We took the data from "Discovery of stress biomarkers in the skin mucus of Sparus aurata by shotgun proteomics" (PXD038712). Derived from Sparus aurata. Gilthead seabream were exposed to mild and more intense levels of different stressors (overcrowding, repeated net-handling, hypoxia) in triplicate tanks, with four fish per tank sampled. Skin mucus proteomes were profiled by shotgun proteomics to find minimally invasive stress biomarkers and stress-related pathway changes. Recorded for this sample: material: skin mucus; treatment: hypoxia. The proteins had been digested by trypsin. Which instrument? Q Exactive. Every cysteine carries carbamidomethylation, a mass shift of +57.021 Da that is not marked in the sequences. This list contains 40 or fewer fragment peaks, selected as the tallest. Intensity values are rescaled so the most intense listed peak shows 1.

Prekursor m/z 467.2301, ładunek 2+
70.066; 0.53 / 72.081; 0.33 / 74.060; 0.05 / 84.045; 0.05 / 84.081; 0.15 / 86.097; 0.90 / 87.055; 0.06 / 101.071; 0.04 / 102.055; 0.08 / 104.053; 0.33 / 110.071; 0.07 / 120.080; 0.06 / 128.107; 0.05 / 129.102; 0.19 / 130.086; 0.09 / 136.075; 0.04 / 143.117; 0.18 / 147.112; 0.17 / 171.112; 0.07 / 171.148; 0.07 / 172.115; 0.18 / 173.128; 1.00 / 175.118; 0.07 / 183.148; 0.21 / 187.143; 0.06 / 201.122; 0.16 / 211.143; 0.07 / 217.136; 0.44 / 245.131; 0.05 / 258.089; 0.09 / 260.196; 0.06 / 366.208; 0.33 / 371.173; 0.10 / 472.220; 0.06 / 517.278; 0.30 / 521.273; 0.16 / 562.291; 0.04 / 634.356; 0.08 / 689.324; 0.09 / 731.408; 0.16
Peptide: MLGDPCLK
Chance of being right: 99%
Modifications: only the fixed ones
Chemical formula: C39H68N10O12S2
Calculated mass: 932.4460 Da
Mass error: -0.3 ppm
Protein's organism: Sparus aurata
Observed mass: 932.446 Da
Order not fixed by the main ion series: M1-L2, G3-D4, P5-C6
Fragment matches: y1 at 147.11, y2 at 260.20, y4 at 517.28, y6 at 689.32, b2 at 245.13, y1-18 at 129.10, y1-17 at 130.09, a2 at 217.14, internal-LG-28 at 143.12, internal-LG at 171.11, internal-PC at 258.09, internal-PCL at 371.17, immonium P at 70.07, immonium K-17 at 84.08, immonium L/I at 86.10, immonium M at 104.05